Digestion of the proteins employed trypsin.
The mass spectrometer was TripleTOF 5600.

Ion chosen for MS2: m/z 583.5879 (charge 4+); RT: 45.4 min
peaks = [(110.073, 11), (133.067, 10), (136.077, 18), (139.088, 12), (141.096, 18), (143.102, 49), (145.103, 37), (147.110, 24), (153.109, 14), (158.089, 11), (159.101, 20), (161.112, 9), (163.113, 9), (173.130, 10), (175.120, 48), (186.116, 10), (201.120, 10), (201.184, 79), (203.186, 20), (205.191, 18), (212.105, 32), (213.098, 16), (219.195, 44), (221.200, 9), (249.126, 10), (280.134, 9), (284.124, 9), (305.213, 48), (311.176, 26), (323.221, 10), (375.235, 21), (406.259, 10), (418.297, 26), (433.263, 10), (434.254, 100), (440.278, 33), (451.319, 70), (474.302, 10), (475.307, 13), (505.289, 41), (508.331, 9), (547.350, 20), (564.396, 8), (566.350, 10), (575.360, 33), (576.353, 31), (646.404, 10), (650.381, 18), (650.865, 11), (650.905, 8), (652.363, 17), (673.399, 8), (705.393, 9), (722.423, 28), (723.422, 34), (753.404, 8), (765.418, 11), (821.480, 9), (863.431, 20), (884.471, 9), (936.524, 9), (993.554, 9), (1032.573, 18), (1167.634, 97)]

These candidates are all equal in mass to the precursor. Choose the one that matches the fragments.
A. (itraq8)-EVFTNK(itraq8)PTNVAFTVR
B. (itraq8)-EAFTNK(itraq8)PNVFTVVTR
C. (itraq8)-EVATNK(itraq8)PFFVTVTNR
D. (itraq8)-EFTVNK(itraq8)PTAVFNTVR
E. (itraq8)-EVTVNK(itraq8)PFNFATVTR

B: (itraq8)-EAFTNK(itraq8)PNVFTVVTR.

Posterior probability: 99%
Ion assignments: 175.120 -> y1 | 305.213 -> cleaved tag | 375.235 -> y3 | 406.259 -> a1 | 434.254 -> b1 | 474.302 -> y4 | 505.289 -> b2 | 575.360 -> y5 | 650.381 -> b6^2+ | 652.363 -> b3 | 705.393 -> y6-NH3 | 722.423 -> y6 | 753.404 -> b4 | 821.480 -> y7 | 1032.573 -> y9